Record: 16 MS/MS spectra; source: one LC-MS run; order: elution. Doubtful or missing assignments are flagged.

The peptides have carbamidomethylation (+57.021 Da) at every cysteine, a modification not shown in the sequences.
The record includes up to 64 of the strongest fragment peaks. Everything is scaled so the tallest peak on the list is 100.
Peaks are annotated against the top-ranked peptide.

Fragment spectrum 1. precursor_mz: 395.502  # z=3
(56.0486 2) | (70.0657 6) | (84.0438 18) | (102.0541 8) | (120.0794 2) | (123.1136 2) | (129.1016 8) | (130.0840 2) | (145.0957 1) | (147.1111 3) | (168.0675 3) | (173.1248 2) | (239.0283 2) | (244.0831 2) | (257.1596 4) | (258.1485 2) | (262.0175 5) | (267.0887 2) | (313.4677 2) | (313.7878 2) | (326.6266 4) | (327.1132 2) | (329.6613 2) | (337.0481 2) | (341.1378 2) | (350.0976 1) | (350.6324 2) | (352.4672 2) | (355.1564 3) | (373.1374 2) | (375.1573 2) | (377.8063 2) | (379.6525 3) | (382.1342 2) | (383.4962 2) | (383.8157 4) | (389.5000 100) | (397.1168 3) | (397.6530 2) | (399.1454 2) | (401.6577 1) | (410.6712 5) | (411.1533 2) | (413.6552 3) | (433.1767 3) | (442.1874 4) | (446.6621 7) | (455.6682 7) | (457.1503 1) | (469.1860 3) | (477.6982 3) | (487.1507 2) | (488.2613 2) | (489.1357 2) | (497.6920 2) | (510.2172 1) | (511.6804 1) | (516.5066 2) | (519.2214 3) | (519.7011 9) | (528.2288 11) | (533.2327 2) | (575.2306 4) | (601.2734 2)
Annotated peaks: nothing assigned
Candidates: no confident match

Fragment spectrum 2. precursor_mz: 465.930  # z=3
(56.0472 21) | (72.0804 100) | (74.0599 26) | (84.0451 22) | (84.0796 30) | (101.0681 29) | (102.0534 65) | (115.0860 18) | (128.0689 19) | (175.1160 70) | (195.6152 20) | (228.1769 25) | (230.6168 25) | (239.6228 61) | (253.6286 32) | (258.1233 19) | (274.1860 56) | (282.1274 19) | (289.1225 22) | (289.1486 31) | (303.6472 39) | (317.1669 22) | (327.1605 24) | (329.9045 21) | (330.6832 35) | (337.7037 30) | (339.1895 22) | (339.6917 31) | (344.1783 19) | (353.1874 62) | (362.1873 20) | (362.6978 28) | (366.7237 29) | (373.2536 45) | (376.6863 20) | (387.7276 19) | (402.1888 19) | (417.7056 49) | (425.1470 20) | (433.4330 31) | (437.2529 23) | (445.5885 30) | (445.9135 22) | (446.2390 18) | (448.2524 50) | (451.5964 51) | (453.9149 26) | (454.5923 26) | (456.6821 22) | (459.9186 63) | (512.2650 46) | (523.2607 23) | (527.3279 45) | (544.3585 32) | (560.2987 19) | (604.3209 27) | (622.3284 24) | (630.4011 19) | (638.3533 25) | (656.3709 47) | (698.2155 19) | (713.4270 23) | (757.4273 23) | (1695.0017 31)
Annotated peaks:
* 175.12 = y1 +R
* 274.19 = y2 +V
* 373.25 = y3 +V
* 544.36 = y4 +K(+43.01)
* 387.73 = y6 2+ +TE
* 437.25 = y7 2+ +V
* 523.26 = b5
* 622.33 = b6 +V
* 362.19 = b7 2+ +T
* 512.27 = b9 2+ +EK(+43.01)
* 527.33 = y4-NH3
* 656.37 = y5-NH3
* 757.43 = y6-NH3
* 604.32 = b6-H2O
* 353.19 = b7-H2O 2+
* 417.71 = b8-H2O 2+
* 459.92 = p-H2O 3+
* 72.08 = imm V
* 74.06 = imm T
* 84.05 = imm E-H2O
* 102.05 = imm E
Candidates: {"QLHGSVTEK(+43.01)VVR": 0.90}
Formula: C59H102N20O19 | Explained intensity: 44% | Bond coverage: 7 of 11 | Source protein: Stress response protein (usp, I3RBA8) | Position in protein: 117-128

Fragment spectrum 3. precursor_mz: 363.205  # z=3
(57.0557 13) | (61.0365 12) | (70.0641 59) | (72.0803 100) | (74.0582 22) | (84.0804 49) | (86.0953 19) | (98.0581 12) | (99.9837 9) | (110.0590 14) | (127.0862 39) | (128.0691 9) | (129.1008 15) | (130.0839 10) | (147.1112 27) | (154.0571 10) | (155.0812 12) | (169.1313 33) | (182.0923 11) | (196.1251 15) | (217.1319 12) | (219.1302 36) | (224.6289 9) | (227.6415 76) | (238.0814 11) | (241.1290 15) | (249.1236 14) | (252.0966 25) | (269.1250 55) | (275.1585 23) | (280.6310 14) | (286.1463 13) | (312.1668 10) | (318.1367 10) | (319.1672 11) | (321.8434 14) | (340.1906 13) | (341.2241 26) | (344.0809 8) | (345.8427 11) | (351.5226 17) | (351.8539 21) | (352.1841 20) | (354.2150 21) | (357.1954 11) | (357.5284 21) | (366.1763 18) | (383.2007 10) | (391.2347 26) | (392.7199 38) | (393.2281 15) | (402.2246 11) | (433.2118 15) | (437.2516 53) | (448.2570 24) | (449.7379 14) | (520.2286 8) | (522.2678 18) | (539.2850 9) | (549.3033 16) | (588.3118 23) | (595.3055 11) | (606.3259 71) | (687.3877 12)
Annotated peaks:
* 147.11 = y1 +K
* 391.23 = y3 +PF
* 448.26 = y4 +G
* 224.63 = y4 2+
* 549.30 = y5 +T
* 275.16 = y5 2+
* 606.33 = y6 +G
* 286.15 = b2 +K(+43.01)N
* 383.20 = b3 +P
* 539.29 = b5 +VG
* 129.10 = y1-H2O
* 130.08 = y1-NH3
* 588.31 = y6-H2O
* 687.39 = y7-H2O
* 392.72 = y8-H2O 2+
* 449.74 = y9-H2O 2+
* 269.13 = b2-NH3
* 366.18 = b3-NH3
* 522.27 = b5-NH3
* 312.17 = b6-NH3 2+
* 357.20 = p-H2O 3+
* 357.53 = p-NH3 3+
* 127.09 = int(GP-CO)
* 155.08 = int(GP)
* 70.06 = imm P
* 72.08 = imm V
* 84.08 = imm K-NH3
Candidates: {"K(+43.01)NPVGTGPFK": 0.80, "(+43.01)-KNPVGTGPFK": 0.10}
Source protein: ABC transporter substrate-binding protein (oppA, I3R270) | Position in protein: 223-232

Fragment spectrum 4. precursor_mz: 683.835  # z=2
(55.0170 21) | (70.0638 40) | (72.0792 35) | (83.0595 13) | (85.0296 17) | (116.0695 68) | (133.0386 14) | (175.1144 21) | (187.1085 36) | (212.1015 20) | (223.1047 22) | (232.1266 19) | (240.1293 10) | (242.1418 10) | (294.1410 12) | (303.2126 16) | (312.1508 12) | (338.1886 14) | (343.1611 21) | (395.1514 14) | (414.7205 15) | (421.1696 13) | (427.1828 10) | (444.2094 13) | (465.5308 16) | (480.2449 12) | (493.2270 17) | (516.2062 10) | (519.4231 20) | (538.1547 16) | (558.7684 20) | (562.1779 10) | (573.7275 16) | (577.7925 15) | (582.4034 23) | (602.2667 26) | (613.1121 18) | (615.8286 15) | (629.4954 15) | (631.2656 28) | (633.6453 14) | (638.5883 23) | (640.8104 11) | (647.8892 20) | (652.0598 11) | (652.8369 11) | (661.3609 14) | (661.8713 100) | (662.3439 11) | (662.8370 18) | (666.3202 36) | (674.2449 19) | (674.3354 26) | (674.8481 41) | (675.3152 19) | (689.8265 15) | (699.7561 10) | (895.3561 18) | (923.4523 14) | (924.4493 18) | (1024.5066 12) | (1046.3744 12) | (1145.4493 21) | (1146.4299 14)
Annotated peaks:
* 666.32 = y6
* 923.45 = y9 +GTV
* 1024.51 = y10 +T
* 343.16 = b3 +DVQ
* 444.21 = b4 +T
* 427.18 = b4-NH3
* 187.11 = a2
* 675.32 = p-NH3 2+
* 72.08 = imm V
Candidates: {"DVQTGTVEGFSAR": 0.70}

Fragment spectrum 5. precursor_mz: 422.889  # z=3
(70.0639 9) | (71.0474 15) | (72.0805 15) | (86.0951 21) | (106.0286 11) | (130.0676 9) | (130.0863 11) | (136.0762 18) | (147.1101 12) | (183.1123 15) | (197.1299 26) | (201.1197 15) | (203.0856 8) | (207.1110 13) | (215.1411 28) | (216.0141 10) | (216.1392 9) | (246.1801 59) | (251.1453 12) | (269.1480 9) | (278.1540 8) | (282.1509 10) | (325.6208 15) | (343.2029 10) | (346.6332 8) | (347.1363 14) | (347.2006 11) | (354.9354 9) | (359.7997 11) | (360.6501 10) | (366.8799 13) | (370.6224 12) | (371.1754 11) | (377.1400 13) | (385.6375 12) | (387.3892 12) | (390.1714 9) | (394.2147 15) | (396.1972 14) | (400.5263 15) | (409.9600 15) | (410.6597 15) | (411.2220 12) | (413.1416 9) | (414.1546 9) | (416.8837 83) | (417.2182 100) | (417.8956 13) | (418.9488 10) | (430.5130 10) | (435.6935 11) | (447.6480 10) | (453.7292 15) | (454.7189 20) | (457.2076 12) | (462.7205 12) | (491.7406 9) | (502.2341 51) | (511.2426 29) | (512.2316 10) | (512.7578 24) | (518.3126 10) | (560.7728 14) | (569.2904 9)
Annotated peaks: nothing assigned
Candidates: unknown

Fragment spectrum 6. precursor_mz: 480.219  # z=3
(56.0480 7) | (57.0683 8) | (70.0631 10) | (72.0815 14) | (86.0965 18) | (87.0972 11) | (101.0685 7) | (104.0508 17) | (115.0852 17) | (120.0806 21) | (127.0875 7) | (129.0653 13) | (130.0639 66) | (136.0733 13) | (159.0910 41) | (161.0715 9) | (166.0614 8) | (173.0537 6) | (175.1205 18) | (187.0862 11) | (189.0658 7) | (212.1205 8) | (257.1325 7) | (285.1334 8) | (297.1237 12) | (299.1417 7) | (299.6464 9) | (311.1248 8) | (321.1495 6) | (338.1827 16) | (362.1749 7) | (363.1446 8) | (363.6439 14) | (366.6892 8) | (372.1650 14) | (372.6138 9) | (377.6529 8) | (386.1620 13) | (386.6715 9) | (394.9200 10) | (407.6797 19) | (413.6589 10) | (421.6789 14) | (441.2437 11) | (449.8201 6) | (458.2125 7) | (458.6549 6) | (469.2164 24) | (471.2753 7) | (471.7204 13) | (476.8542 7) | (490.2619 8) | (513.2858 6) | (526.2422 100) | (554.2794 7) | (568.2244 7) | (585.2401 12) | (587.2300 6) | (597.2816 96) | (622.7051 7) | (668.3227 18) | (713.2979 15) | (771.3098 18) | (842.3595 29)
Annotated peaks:
* 175.12 = y1 +R
* 338.18 = y2 +Y
* 469.22 = y3 +M
* 526.24 = y4 +G
* 597.28 = y5 +A
* 299.14 = y5 2+
* 668.32 = y6 +A
* 285.13 = b2 +FH
* 585.24 = b5 +QGD
* 771.31 = b6 +W
* 386.16 = b6 2+
* 842.36 = b7 +A
* 421.68 = b7 2+
* 321.15 = y2-NH3
* 568.22 = b5-NH3
* 377.65 = b6-NH3 2+
* 129.07 = int(AG)
* 173.05 = int(GD)
* 104.05 = imm M
* 120.08 = imm F
* 136.07 = imm Y
* 159.09 = imm W
Candidates: {"FHQGDWAAGMYR": 0.99}
Formula: C65H87N19O17S | Explained intensity: 53% | Bond coverage: 8 of 11 | Source protein: Carbohydrate ABC transporter substrate-binding protein (HFX_2896, I3R8K6) | Position in protein: 307-318

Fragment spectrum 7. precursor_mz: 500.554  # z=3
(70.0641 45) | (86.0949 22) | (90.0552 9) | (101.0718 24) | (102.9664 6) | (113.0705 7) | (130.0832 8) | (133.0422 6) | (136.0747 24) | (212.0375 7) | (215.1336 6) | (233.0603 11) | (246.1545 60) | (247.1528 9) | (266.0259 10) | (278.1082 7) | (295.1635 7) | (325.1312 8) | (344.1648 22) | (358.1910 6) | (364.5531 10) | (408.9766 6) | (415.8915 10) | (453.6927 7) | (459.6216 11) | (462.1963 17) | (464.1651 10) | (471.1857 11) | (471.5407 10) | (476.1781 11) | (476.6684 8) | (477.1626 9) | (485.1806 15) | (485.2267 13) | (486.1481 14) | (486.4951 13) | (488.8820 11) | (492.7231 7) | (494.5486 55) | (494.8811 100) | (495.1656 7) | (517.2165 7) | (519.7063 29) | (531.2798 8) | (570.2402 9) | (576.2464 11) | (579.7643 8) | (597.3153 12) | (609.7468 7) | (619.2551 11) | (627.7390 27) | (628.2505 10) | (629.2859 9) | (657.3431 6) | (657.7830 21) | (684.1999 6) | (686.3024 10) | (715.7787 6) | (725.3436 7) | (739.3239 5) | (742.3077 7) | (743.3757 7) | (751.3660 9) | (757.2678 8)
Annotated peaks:
* 246.15 = y2 +AR
* 531.28 = y5 +GID
* 743.38 = y7 +PD
* 519.71 = y10 2+ +D(+37.95)AA
* 576.25 = y11 2+ +L
* 657.78 = y12 2+ +Y
* 686.30 = y13 2+ +G
* 757.27 = b7
* 629.29 = y6-NH3
* 725.34 = y7-H2O
* 101.07 = a1
* 494.55 = p-H2O 3+
* 494.88 = p-NH3 3+
* 70.06 = imm P
* 86.09 = imm L/I
* 136.07 = imm Y
Candidates: {"QGYLDAAPDGIDAR and a calcium ion in place of two protons (+37.947 Da), position not fixed by the fragments": 0.90}

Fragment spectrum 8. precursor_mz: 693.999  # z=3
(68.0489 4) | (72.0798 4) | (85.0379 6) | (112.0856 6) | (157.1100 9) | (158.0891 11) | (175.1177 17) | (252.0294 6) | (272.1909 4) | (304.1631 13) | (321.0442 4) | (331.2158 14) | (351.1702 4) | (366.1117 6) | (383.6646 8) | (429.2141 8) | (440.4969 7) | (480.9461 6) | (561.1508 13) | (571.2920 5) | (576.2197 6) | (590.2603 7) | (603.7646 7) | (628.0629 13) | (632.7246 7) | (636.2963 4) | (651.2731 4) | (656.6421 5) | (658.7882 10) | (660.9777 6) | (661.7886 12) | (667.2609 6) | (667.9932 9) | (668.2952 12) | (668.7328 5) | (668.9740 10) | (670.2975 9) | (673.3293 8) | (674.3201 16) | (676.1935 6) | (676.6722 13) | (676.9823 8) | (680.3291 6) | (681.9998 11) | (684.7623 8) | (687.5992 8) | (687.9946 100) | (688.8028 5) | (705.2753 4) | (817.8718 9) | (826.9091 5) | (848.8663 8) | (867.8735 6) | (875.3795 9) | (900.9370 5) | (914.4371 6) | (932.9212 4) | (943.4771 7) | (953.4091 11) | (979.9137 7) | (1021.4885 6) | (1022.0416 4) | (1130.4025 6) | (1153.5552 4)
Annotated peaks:
* 175.12 = y1 +R
* 331.22 = y2 +R
* 670.30 = y11 2+
* 603.76 = b10 2+
* 668.30 = b11 2+ +E
* 817.87 = b14 2+ +LEG
* 875.38 = b15 2+ +D
* 429.21 = y3-NH3
* 661.79 = y11-NH3 2+
* 687.99 = p-H2O 3+
* 72.08 = imm V
* 112.09 = imm R-NH3
Candidates: {"VREQVENELAELEGDRR, carrying a calcium ion in place of two protons (+37.947 Da) at an undetermined site": 0.40}

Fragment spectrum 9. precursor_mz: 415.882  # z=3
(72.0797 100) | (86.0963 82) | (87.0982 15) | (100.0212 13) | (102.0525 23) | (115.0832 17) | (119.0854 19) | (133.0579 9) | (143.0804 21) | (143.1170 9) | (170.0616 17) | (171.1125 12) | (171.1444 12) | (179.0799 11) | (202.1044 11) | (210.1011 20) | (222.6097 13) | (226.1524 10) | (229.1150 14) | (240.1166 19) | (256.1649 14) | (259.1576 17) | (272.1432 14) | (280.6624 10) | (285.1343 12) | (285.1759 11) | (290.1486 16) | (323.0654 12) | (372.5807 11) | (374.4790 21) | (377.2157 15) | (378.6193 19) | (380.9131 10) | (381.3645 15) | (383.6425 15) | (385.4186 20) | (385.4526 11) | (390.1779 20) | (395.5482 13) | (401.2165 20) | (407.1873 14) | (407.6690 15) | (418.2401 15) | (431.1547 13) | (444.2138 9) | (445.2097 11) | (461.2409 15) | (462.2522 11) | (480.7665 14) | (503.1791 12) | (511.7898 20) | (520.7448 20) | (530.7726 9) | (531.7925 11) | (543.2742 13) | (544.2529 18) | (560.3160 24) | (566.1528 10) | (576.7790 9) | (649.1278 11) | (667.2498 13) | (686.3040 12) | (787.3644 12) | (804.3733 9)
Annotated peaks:
* 290.15 = y2 +DR
* 461.24 = y3 +K(+43.01)
* 560.32 = y4 +V
* 280.66 = y4 2+
* 804.37 = y6 +DE
* 143.08 = b2 +AA
* 256.16 = b3 +L
* 686.30 = b6 +WDE
* 444.21 = y3-NH3
* 222.61 = y3-NH3 2+
* 272.14 = y4-NH3 2+
* 787.36 = y6-NH3
* 543.27 = y8-H2O 2+
* 431.15 = int(WDE)
* 72.08 = imm V
* 86.10 = imm L/I
* 87.10 = imm L/I M+1
Candidates: {"AALWDEVK(+43.01)DR": 0.90}
Formula: C54H84N16O18 | Explained intensity: 37% | Bond coverage: 6 of 9

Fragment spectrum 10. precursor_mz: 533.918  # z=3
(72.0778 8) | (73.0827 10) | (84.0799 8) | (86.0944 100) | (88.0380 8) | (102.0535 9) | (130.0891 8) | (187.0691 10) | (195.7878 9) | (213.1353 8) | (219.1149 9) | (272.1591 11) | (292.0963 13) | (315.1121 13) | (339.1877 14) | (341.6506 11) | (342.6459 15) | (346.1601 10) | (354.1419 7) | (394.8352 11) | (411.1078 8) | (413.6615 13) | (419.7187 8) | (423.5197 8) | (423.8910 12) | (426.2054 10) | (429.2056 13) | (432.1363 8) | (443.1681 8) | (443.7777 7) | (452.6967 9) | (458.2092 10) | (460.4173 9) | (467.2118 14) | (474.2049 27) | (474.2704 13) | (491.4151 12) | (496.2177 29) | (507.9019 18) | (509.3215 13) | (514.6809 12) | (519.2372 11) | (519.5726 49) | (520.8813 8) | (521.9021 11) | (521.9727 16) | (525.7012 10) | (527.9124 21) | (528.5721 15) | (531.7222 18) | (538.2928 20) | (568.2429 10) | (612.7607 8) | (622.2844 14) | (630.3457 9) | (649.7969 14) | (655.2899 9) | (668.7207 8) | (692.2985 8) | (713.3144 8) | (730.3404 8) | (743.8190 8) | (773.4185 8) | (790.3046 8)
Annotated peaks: nothing assigned
Candidates: unknown

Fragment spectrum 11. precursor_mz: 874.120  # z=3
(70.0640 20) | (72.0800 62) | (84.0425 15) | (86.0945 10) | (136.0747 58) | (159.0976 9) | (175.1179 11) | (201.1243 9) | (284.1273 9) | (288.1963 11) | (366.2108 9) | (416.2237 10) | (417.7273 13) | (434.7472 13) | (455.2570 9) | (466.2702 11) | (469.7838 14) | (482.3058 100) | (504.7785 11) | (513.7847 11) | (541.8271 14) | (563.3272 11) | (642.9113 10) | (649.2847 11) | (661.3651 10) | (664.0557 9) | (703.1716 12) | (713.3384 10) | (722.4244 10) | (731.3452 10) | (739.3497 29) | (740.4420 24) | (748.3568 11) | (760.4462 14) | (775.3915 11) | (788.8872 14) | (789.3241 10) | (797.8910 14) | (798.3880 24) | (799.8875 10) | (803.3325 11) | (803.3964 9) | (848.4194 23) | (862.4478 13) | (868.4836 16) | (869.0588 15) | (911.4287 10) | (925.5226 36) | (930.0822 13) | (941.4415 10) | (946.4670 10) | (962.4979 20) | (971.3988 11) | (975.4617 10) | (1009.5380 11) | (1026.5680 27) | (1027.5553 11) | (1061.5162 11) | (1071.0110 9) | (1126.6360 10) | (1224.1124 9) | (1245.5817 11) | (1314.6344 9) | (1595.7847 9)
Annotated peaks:
* 175.12 = y1 +R
* 482.31 = y4 +PPI
* 740.44 = y6 +SK(+43.01)
* 868.48 = y7 +Q
* 434.75 = y7 2+
* 925.52 = y8 +G
* 1026.57 = y9 +T
* 513.78 = y9 2+
* 563.33 = y10 2+ +V
* 962.50 = b9
* 748.36 = b14 2+
* 797.89 = b15 2+ +V
* 848.42 = b16 2+ +T
* 722.42 = y6-H2O
* 1009.54 = y9-NH3
* 504.78 = y9-H2O 2+
* 284.13 = b3-H2O
* 1314.63 = b13-H2O
* 739.35 = b14-H2O 2+
* 788.89 = b15-H2O 2+
* 975.46 = b19-H2O 2+
* 1061.52 = b20-NH3 2+
* 201.12 = int(VT)
* 366.21 = int(K(+43.01)PP)
* 661.37 = int(PIHIAE)
* 70.06 = imm P
* 72.08 = imm V
* 86.09 = imm L/I
* 136.07 = imm Y
* 798.39 = b15 2+ M+1
Candidates: {"SDVPIHIAEPDASYVTGQSK(+43.01)PPIR": 0.40}

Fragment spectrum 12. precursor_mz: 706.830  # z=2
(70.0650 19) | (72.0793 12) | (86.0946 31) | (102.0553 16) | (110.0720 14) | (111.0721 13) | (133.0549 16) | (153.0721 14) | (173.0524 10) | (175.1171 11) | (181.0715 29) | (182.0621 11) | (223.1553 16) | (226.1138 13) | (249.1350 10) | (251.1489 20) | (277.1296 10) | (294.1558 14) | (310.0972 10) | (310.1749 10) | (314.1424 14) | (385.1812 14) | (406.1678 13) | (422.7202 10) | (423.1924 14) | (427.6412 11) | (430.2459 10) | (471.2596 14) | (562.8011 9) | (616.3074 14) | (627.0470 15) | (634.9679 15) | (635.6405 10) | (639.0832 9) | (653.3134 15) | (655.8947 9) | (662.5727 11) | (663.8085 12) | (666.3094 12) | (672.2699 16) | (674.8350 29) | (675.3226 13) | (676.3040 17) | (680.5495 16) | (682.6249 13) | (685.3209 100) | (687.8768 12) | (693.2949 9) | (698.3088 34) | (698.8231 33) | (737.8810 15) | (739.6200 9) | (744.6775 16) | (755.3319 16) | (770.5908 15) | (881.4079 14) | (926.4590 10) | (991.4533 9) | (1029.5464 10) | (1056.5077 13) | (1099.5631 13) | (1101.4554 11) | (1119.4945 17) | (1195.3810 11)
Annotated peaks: nothing assigned
Candidates: unidentified

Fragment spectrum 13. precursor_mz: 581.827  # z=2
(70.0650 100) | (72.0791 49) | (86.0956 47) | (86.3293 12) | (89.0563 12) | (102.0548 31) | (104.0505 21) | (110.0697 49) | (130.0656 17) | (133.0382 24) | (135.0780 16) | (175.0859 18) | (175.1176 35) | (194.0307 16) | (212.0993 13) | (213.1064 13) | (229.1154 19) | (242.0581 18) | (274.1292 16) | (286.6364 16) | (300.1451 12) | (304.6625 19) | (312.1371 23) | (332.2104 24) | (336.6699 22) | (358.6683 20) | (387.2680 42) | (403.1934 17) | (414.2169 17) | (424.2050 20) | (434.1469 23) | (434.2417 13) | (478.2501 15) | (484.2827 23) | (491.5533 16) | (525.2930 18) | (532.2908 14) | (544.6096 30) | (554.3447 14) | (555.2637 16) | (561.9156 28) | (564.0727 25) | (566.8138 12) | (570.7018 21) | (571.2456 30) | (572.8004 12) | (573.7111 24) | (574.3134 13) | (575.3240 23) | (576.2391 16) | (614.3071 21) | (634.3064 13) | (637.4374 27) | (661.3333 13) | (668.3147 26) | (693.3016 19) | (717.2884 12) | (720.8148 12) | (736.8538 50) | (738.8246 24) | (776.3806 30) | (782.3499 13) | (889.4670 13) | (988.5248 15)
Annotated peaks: nothing assigned
Candidates: unidentified

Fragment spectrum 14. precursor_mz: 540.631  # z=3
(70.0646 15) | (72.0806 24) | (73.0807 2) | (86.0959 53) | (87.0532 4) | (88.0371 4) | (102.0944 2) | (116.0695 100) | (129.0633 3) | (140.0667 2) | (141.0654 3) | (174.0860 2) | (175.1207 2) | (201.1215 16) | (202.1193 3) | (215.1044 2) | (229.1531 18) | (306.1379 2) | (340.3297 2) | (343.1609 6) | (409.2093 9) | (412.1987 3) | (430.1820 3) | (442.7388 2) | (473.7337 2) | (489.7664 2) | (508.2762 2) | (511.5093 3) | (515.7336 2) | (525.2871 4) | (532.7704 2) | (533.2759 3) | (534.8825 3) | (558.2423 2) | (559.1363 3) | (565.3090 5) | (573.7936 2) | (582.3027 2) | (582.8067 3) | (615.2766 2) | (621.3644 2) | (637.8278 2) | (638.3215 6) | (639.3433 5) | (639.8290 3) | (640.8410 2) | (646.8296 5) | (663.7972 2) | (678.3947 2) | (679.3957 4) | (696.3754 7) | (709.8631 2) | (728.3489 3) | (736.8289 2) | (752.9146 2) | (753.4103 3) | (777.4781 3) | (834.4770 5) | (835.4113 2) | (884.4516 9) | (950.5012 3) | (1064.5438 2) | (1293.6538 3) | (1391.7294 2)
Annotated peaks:
* 116.07 = y1 +P
* 229.15 = y2 +L
* 343.16 = b3 +DLN
* 558.24 = b5 +SQ
* 615.28 = b6 +G
* 728.35 = b7 +L
* 884.45 = b8 +R
* 442.74 = b8 2+
* 646.83 = b12 2+
* 1391.73 = b13 +V
* 696.38 = b13 2+
* 752.91 = b14 2+ +L
* 621.36 = y6-H2O
* 637.83 = b12-H2O 2+
* 638.32 = b12-NH3 2+
* 201.12 = a2
* 409.21 = int(PPVD)
* 508.28 = int(PPVDV)
* 70.06 = imm P
* 72.08 = imm V
* 86.10 = imm L/I
* 753.41 = b14 2+ M+1
Candidates: {"DLNSQGLRPPVDVLP": 0.99}
Formula: C71H118N20O23 | Explained intensity: 72% | Bond coverage: 8 of 14 | Source protein: A-type ATP synthase subunit B (atpB, I3R1D2) | Position in protein: 335-349

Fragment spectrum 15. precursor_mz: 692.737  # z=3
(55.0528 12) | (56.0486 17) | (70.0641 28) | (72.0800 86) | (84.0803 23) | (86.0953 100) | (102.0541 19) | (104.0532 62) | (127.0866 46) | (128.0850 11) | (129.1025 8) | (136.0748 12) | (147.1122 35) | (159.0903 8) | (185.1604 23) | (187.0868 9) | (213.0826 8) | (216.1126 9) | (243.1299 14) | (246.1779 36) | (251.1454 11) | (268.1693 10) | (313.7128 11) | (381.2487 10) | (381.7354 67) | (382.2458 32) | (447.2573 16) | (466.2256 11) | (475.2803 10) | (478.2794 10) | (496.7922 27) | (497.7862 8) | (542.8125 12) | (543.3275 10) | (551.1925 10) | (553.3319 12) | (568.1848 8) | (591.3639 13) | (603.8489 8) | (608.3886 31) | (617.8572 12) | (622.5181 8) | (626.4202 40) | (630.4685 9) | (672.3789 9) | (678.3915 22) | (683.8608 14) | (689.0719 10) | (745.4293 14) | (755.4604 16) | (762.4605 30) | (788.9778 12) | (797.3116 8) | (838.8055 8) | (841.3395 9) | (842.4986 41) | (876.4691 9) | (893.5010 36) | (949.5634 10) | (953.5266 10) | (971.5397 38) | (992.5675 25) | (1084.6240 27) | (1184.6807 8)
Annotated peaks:
* 147.11 = y1 +K
* 246.18 = y2 +V
* 626.42 = y6
* 313.71 = y6 2+
* 755.46 = y7 +E
* 842.50 = y8 +S
* 971.54 = y9 +E
* 1084.62 = y10 +I
* 542.81 = y10 2+
* 251.15 = b2 +HL
* 478.28 = b4 +QV
* 591.36 = b5 +L
* 762.46 = b6 +K(+43.01)
* 381.74 = b6 2+
* 893.50 = b7 +M
* 447.26 = b7 2+
* 992.57 = b8 +V
* 496.79 = b8 2+
* 553.33 = b9 2+ +I
* 617.86 = b10 2+ +E
* 129.10 = y1-H2O
* 953.53 = y9-H2O
* 745.43 = b6-NH3
* 876.47 = b7-NH3
* 381.25 = int(PIGI)
* 70.06 = imm P
* 72.08 = imm V
* 84.08 = imm K-NH3
* 86.10 = imm L/I
* 102.05 = imm E
* 104.05 = imm M
Candidates: {"HLQVLK(+43.01)MVIESEPIGIVK": 0.90}
Formula: C94H162N24O26S | Explained intensity: 67% | Bond coverage: 12 of 17 | Source protein: Transcriptional regulator (HFX_1141, I3R3P7) | Position in protein: 15-32

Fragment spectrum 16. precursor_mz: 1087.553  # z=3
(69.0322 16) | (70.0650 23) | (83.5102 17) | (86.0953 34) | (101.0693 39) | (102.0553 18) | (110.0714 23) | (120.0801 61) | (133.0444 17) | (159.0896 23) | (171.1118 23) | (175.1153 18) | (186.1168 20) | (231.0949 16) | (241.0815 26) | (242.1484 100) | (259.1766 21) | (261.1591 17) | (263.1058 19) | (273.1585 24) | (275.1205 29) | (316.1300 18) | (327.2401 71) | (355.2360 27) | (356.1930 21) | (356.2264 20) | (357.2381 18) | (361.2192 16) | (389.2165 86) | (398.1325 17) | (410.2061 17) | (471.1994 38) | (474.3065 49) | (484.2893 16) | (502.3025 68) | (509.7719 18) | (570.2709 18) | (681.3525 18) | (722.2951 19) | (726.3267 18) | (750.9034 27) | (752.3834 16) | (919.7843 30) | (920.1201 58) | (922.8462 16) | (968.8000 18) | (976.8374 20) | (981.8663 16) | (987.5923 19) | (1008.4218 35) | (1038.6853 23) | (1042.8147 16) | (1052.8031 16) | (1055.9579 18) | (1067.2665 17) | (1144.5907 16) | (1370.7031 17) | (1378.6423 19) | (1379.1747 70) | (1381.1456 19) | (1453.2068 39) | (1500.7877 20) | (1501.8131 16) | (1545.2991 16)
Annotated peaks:
* 509.77 = y8 2+
* 1500.79 = y13
* 750.90 = y13 2+
* 1379.17 = y23 2+
* 171.11 = b2 +LG
* 242.15 = b3 +A
* 355.24 = b4 +L
* 502.30 = b5 +F
* 484.29 = b5-H2O
* 327.24 = a4
* 474.31 = a5
* 389.22 = int(GALF)
* 70.07 = imm P
* 86.10 = imm L/I
* 101.07 = imm Q
* 102.06 = imm E
* 110.07 = imm H
* 120.08 = imm F
* 133.04 = imm C(cam)
* 159.09 = imm W
Candidates: {"LGALFPCN(+0.98)VVIWEEEPGTQVVYHLSIMR isolated at M+2": 0.50}

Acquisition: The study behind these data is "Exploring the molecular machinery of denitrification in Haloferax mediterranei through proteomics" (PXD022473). The sample derives from Haloferax mediterranei ATCC 33500. Recorded for this sample: strain: R-4 (ATCC 33500); material: membrane fraction (detergent micelles); genotype: wild type; treatment: anaerobic with 50 mM nitrate (denitrifying); time: 6 days anaerobic incubation; medium: 20% salt water with 0.5% yeast extract; extract: Triton X-100 solubilised membrane proteins; method: reversed-phase peptide LC, positive ESI QTOF, Auto MS/MS. Protease: trypsin. Fragment ions were generated by CID.